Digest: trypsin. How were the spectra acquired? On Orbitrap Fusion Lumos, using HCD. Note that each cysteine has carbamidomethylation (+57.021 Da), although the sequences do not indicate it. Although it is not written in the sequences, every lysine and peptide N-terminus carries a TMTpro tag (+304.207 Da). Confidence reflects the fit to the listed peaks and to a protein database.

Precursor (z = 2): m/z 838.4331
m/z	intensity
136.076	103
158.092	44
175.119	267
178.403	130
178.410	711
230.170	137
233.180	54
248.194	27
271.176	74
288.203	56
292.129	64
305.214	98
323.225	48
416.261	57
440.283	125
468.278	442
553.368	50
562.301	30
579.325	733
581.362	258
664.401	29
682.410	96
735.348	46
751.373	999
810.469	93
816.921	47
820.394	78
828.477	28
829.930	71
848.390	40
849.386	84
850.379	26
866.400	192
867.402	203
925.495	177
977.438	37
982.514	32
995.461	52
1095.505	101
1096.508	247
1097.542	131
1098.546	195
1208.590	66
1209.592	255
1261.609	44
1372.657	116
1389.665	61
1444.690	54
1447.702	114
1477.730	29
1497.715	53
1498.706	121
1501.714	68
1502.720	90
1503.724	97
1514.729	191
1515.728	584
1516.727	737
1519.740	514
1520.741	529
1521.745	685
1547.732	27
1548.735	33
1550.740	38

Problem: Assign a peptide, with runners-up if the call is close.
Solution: YITQN[+0.9840]GDYQLR 0.99

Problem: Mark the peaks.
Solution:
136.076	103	imm Y
158.092	44	y1-NH3
175.119	267	y1
178.403	130	?
178.410	711	?
230.170	137	?
233.180	54	?
248.194	27	?
271.176	74	y2-NH3
288.203	56	y2
292.129	64	?
305.214	98	cleaved tag
323.225	48	?
416.261	57	y3
440.283	125	a1
468.278	442	b1
553.368	50	a2
562.301	30	y4-NH3
579.325	733	y4
581.362	258	b2
664.401	29	b3-H2O
682.410	96	b3
735.348	46	?
751.373	999	y6
810.469	93	b4
816.921	47	?
820.394	78	?
828.477	28	?
829.930	71	?
848.390	40	y7-H2O
849.386	84	?
850.379	26	?
866.400	192	y7
867.402	203	y7 isotope
925.495	177	b5
977.438	37	y8-NH3
982.514	32	b6
995.461	52	?
1095.505	101	y9
1096.508	247	?
1097.542	131	b7
1098.546	195	?
1208.590	66	y10
1209.592	255	?
1261.609	44	?
1372.657	116	?
1389.665	61	?
1444.690	54	?
1447.702	114	?
1477.730	29	?
1497.715	53	?
1498.706	121	?
1501.714	68	?
1502.720	90	?
1503.724	97	?
1514.729	191	?
1515.728	584	?
1516.727	737	?
1519.740	514	?
1520.741	529	?
1521.745	685	?
1547.732	27	?
1548.735	33	?
1550.740	38	?

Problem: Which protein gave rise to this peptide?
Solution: AP-1 complex subunit mu-1 (AP1M1, Q9BXS5), residues 411 to 421.

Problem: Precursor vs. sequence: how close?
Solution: The expected m/z is 838.4342, making the error -1.3 ppm.

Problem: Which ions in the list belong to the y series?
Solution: y1, y2, y3, y4, y6, y7, y9 and y10.

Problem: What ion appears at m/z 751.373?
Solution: The ion y6 accounts for m/z 751.373: the last 6 residues (GDYQLR), charge 1+.